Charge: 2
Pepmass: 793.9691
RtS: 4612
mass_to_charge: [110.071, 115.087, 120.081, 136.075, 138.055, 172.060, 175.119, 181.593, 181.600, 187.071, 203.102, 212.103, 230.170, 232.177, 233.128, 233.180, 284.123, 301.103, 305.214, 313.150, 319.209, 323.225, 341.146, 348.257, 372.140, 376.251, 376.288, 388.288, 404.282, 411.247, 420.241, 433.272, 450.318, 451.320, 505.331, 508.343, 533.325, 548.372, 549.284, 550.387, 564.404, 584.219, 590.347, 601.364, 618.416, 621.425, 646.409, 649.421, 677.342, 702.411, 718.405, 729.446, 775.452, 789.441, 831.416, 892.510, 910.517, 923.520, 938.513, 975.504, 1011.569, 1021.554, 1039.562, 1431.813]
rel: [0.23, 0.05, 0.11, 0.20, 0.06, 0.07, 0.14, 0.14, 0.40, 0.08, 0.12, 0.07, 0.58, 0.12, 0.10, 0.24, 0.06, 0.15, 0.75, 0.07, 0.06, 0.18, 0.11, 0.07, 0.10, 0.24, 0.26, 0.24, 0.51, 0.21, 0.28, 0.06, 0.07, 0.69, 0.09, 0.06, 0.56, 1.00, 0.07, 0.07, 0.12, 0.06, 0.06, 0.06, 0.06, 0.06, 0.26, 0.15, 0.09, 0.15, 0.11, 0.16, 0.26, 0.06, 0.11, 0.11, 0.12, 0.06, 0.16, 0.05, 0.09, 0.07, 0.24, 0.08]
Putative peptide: [+304.2071]-VEIT[+27.9949]YTPK[+304.2071] [90%]
Modified residues: a TMTpro tag on the N-terminus, formylation on T4 and a TMTpro tag on K8
Precursor error: +1.5 ppm
Intensity explained: 48%
Bonds covered: 7 of 7
Species: Mus musculus
Peak labels: 136.08 (Imm-Y); 305.21 (tag ion); 376.29 (a1); 404.28 (b1); 451.32 (y1); 505.33 (a2); 533.33 (b2); 548.37 (y2); 618.42 (a3); 646.41 (b3); 649.42 (y3); 775.45 (b4); 910.52 (a5); 923.52 (y5-H2O); 938.51 (b5); 1011.57 (a6); 1021.55 (b6-H2O); 1039.56 (b6)

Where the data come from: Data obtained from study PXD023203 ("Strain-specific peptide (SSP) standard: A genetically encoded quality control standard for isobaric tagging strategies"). The sample was obtained from Mus musculus. Sample details: material: liver; mixed channels: liver from 8 mouse strains (129S1/SvImJ, A/J, C57BL/6J, CAST/EiJ, NOD/ShiLtJ, NZO/HlLtJ, PWK/PhJ, WSB/EiJ). Digestion of the proteins employed trypsin. These are HCD spectra acquired on Orbitrap Eclipse.